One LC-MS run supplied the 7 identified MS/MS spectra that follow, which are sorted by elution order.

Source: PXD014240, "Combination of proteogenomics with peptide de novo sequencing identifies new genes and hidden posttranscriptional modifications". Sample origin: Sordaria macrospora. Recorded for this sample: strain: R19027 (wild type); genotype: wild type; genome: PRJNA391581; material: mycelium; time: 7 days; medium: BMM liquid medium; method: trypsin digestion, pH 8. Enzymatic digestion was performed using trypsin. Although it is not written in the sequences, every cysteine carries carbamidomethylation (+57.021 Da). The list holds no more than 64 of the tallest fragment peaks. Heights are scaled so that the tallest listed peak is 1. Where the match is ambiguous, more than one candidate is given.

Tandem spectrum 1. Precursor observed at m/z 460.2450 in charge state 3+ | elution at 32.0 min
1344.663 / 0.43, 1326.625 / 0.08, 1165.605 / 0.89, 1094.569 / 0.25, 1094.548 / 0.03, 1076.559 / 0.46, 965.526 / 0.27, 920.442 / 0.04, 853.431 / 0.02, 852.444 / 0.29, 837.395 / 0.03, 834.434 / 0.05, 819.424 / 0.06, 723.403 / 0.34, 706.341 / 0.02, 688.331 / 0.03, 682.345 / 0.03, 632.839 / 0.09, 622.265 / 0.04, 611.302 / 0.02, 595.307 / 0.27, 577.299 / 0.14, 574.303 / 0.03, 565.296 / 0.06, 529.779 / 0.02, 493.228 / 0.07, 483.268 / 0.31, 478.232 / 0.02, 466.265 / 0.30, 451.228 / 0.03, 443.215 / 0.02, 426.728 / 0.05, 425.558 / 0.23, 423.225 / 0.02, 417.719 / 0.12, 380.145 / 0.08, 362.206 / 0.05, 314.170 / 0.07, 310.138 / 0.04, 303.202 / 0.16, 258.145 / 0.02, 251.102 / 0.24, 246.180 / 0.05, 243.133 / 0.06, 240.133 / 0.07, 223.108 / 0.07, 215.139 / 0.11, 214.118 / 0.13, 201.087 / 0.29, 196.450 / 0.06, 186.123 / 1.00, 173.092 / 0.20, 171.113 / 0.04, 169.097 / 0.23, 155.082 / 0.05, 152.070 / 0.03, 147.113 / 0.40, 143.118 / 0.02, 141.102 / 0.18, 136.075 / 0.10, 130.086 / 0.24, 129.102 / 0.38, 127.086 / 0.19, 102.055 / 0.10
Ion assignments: 186.123 (a2+), 1165.605 (y10+), 1076.559 (y9-H2O+), 147.113 (y1+), 129.102 (y1-H2O+), 723.403 (y6+), 483.268 (y8++), 466.265 (y4+), 852.444 (y7+), 201.087 (internal AE), 595.307 (y5+), 965.526 (y8+), 1094.569 (y9+), 130.086 (y1-NH3+), 173.092 (internal AE-CO), 303.202 (y3+), 577.299 (y5-H2O+), 214.118 (b2+), 417.719 (y7-H2O++), 215.139 (internal EL-CO), 136.075 (immonium Y), 102.055 (immonium E), 632.839 (y11++), 240.133 (internal EK-H2O), 314.170 (internal AEL), 243.133 (internal EL), 246.180 (y2+), 362.206 (y6++), 426.728 (y7++), 834.434 (y7-H2O+), 171.113 (internal VA), 574.303 (y10-H2O++), 443.215 (internal AELE), 478.232 (internal KEYG), 143.118 (internal VA-CO), 258.145 (internal EK)
Interpretation: NVAELEKEYGVK
Confidence: 99%
Competing matches: none found
Calculated mass: 1377.7140 Da; Backbone bonds with an ion: 11 of 11; Taxon: Sordaria macrospora; Observed mass: 1377.713 Da

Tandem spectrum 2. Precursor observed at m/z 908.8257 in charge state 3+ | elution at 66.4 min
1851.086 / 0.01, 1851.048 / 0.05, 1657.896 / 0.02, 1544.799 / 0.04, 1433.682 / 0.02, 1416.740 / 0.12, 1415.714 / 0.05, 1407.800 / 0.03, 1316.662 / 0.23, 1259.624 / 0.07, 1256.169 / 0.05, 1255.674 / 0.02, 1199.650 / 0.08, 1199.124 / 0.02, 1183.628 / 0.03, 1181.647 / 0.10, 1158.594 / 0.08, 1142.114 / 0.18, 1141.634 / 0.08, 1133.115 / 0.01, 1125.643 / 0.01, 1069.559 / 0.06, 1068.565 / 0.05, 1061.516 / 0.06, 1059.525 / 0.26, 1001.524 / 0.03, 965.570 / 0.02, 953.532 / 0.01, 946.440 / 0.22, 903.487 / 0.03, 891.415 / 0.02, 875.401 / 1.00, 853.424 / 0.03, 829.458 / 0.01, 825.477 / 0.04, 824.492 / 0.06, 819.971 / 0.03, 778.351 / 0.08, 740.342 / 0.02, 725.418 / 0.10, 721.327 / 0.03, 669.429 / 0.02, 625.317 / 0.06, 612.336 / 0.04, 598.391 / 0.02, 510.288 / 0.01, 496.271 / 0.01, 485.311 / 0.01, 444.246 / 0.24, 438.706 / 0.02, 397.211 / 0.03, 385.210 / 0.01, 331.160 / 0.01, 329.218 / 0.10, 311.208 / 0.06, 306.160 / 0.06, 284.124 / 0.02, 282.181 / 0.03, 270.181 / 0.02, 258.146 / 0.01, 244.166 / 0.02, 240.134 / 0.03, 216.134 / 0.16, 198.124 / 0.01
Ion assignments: 875.401 (y9+), 1059.525 (y11+), 444.246 (b4+), 1316.662 (y14+), 946.440 (y10+), 216.134 (b2+), 1181.647 (b11+), 725.418 (b7+), 329.218 (b3+), 1158.594 (y12+), 778.351 (y8+), 311.208 (b3-H2O+), 824.492 (b8+), 625.317 (internal PALVED), 1069.559 (b10+ 13C), 306.160 (y2+), 1068.565 (b10+), 612.336 (b6+), 397.211 (internal IDPA), 282.181 (internal PAL), 240.134 (internal VGT-H2O), 721.327 (y7+), 284.124 (internal DPA), 953.532 (b9+), 258.146 (internal VGT), 198.124 (b2-H2O+)
Interpretation: SKIDPALVEDIKVGTVLAPGGGATEMR
Confidence: 99%
Competing matches: none found
Calculated mass: 2723.4528 Da; Backbone bonds with an ion: 17 of 26; Taxon: Sordaria macrospora; Observed mass: 2723.455 Da

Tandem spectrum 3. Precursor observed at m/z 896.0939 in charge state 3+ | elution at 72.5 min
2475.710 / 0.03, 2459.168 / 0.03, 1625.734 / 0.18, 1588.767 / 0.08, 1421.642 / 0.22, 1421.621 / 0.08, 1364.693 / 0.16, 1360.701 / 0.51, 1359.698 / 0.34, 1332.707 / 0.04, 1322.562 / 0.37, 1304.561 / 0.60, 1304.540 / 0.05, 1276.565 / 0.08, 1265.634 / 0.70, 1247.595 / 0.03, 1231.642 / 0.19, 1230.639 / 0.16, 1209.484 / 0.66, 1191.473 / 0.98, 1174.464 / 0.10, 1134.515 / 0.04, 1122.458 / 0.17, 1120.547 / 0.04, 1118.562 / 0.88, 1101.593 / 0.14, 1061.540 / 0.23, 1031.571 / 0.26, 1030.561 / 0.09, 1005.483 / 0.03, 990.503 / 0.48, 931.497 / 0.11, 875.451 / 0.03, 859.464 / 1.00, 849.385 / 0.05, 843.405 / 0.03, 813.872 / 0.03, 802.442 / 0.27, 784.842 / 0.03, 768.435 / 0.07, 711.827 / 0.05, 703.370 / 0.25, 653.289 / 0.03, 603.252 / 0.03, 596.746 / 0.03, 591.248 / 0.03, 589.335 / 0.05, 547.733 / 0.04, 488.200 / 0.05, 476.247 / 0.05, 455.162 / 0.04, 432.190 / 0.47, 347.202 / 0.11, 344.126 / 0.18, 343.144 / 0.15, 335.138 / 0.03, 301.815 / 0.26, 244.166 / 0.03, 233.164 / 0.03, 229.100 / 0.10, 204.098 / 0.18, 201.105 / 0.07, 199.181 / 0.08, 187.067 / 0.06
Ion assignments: 859.464 (y8+), 1191.473 (b11-H2O+), 1118.562 (y11+), 1265.634 (y12+), 1209.484 (b11+), 1304.561 (b12-H2O+), 990.503 (y9+), 1322.562 (b12+), 802.442 (y7+), 703.370 (y6+), 1061.540 (y10+), 1421.642 (b13+), 1625.734 (b15+), 1122.458 (b10+), 1364.693 (y13+), 347.202 (y3+), 589.335 (y5+), 476.247 (y4+), 488.200 (b9++)
Interpretation: GVHDGHEENFSIVFGAMGVNLETAR
Confidence: 99%
Competing matches: none found
Calculated mass: 2685.2605 Da; Backbone bonds with an ion: 14 of 24; Taxon: Sordaria macrospora; Observed mass: 2685.260 Da
Further peaks fit a co-eluting peptide: LLGAYLHYVAEEPMNA, charge 2, m/z 895.94; its peaks: 204.098 (y2+), 335.138 (y3+), 432.190 (y4+), 768.435 (b7+), 931.497 (b8+), 1359.698 (b12+)

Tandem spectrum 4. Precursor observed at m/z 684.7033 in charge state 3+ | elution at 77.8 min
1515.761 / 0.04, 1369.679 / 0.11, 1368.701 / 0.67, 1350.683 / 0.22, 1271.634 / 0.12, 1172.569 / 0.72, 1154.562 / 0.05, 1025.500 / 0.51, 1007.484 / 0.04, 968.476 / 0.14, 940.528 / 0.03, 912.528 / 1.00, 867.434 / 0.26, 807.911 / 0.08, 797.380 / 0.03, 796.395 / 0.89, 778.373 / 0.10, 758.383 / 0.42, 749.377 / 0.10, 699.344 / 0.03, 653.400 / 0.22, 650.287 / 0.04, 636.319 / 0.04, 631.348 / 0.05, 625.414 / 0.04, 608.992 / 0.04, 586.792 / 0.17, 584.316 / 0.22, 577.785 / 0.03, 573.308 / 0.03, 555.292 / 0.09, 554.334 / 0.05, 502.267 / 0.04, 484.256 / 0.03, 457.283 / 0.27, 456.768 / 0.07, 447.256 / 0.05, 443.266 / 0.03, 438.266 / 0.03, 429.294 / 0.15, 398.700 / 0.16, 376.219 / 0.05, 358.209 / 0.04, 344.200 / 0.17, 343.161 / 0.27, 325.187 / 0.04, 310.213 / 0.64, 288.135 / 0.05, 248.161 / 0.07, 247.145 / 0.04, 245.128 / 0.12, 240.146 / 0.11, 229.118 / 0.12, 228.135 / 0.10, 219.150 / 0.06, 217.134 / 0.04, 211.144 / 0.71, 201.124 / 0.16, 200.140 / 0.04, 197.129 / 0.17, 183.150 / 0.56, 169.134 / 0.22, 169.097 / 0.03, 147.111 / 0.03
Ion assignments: 796.395 (y7+), 1172.569 (y11+), 211.144 (internal IP), 1368.701 (y13+), 310.213 (internal PLV), 183.150 (internal IP-CO), 1025.500 (y10+), 758.383 (y14++), 457.283 (internal PLVF), 867.434 (y8+), 584.316 (y5+), 653.400 (internal PLVFPV), 169.134 (internal PV-CO), 1350.683 (y13-H2O+), 344.200 (internal VFP), 586.792 (y11++), 197.129 (internal PV), 398.700 (y7++), 968.476 (y9+), 1271.634 (y12+), 245.128 (internal FP), 228.135 (b3+), 749.377 (y14-H2O++), 778.373 (y7-H2O+), 807.911 (y15++), 248.161 (y2+), 219.150 (internal VF-CO), 1154.562 (y11-H2O+), 447.256 (y4+), 376.219 (y3+), 554.334 (internal PLVFP), 1007.484 (y10-H2O+), 1515.761 (y14+), 650.287 (internal PDHAQT), 247.145 (internal VF), 358.209 (y3-H2O+), 200.140 (a3+), 325.187 (b4+), 217.134 (internal FP-CO), 608.992 (y17+++), 636.319 (y12++), 502.267 (internal PVFGT), 577.785 (y11-H2O++), 438.266 (b5+), 699.344 (y6+), 169.097 (internal AP), 147.111 (y1+), 443.266 (internal VFPV)
Interpretation: GGIPLVFPVFGTAPDHAQTK
Confidence: 99%
Competing matches: none found
Calculated mass: 2051.0840 Da; Backbone bonds with an ion: 17 of 19; Taxon: Sordaria macrospora; Observed mass: 2051.088 Da

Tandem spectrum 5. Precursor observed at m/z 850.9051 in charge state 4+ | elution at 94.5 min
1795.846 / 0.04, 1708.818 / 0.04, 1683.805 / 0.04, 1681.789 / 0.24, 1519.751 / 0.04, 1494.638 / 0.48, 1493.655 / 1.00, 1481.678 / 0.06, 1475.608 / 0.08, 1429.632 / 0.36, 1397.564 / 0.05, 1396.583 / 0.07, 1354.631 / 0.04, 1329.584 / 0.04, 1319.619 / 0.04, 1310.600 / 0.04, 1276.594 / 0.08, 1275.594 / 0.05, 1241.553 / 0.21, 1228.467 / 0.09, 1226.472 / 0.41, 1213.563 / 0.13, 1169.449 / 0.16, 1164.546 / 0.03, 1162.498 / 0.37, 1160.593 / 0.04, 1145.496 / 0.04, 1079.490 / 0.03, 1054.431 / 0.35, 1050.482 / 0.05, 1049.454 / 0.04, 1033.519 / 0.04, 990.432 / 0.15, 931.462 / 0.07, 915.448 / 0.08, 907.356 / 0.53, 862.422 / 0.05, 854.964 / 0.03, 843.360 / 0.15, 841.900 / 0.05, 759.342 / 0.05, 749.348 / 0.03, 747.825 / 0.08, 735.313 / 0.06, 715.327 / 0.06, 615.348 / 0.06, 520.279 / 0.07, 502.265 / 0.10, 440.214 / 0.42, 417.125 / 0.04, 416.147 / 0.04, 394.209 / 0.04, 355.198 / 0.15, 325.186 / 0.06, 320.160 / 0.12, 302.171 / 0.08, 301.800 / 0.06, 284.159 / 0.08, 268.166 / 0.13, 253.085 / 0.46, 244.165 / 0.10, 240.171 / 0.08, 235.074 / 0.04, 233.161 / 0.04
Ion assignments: 1493.655 (y13+), 907.356 (y7+), 253.085 (y2+), 440.214 (internal PGLGD), 1226.472 (y10+), 1429.632 (y13-CH4SO+), 1054.431 (y8+), 1681.789 (b15+), 1169.449 (y9+), 843.360 (y7-CH4SO+), 990.432 (y17-NH3++), 355.198 (b4-H2O+), 268.166 (internal IPG), 320.160 (internal TAF), 502.265 (b5-H2O+), 915.448 (b9-H2O+), 1276.594 (b12+), 302.171 (b3+), 284.159 (b3-H2O+), 1475.608 (y13-H2O+), 1396.583 (y12+), 520.279 (b5+), 735.313 (y5+), 325.186 (internal PGLG), 615.348 (b6-H2O+), 235.074 (y2-H2O+), 416.147 (y3+)
Interpretation: TVTAFIDQGLDDKNYIIPGLGDFGDRYYSM(ox)
Confidence: 90%
Competing matches: none found
Calculated mass: 3399.5969 Da; Backbone bonds with an ion: 13 of 29; Taxon: Sordaria macrospora; Observed mass: 3399.591 Da

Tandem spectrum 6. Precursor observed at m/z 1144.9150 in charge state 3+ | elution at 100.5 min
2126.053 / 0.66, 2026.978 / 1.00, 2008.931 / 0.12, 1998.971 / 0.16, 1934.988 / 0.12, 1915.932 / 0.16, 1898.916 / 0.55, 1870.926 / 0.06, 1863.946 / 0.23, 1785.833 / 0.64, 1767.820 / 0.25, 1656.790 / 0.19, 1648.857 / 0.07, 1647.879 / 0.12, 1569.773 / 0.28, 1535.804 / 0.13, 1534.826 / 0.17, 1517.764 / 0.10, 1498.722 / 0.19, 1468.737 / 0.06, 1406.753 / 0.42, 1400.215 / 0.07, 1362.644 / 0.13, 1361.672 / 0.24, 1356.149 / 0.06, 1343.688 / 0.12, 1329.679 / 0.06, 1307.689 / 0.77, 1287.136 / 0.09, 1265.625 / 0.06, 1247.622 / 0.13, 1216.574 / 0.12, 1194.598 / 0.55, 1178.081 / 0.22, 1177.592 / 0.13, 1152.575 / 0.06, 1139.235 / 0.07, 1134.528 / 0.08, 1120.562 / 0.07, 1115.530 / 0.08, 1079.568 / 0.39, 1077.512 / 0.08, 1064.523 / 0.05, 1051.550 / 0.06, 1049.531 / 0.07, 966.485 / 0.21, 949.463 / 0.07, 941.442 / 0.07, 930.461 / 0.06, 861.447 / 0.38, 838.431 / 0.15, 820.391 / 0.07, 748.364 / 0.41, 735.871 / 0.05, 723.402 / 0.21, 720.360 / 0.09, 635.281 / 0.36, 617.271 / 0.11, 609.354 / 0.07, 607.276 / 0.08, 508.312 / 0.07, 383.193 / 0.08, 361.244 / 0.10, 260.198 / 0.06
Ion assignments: 2026.978 (b19+), 1307.689 (y11+), 2126.053 (b20+), 1785.833 (b17+), 1194.598 (y10+), 1898.916 (b18+), 1406.753 (y12+), 748.364 (b7+), 1079.568 (y9+), 861.447 (b8+), 635.281 (b6+), 1569.773 (b15+), 1767.820 (b17-H2O+), 1361.672 (b13+), 1863.946 (y16+), 723.402 (y6+), 966.485 (y8+), 1498.722 (b14+), 1656.790 (b16+), 1534.826 (y13+), 1998.971 (a19+), 838.431 (y7+), 1247.622 (b12+), 1177.592 (b22++), 1647.879 (y14+), 1934.988 (y17+), 617.271 (b6-H2O+), 1517.764 (y13-NH3+), 361.244 (y3+), 1134.528 (b11+), 1077.512 (b10+), 508.312 (y4+), 1139.235 (parent-NH3+++), 609.354 (y5+), 820.391 (b16-NH3++), 941.442 (b18-NH3++), 1049.531 (a10+), 949.463 (y8-NH3+), 930.461 (b9-H2O+), 1870.926 (a18+), 260.198 (y2+)
Interpretation: (pyro)-QEGISHLLSEGLNHASELQVLDLQDNTFTLK
Confidence: 99%
Competing matches: none found
Calculated mass: 3431.7209 Da; Backbone bonds with an ion: 23 of 30; Taxon: Sordaria macrospora; Observed mass: 3431.723 Da

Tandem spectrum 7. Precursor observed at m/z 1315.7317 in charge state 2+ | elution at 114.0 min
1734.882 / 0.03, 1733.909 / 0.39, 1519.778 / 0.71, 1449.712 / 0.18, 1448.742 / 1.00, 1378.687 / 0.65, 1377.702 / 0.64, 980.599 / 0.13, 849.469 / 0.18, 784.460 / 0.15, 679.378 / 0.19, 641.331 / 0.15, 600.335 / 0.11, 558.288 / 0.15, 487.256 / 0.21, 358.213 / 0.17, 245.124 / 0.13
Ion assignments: 1448.742 (y14+), 1519.778 (y15+), 1377.702 (y13+), 1733.909 (y17+), 487.256 (internal PFLE), 679.378 (y6+), 358.213 (internal LPF), 558.288 (internal PFLEA)
Interpretation: LLLPFLEATLAAGNTQQAVYNALAK
Confidence: 90%
Competing matches: none found
Calculated mass: 2629.4479 Da; Backbone bonds with an ion: 5 of 24; Taxon: Sordaria macrospora; Observed mass: 2629.449 Da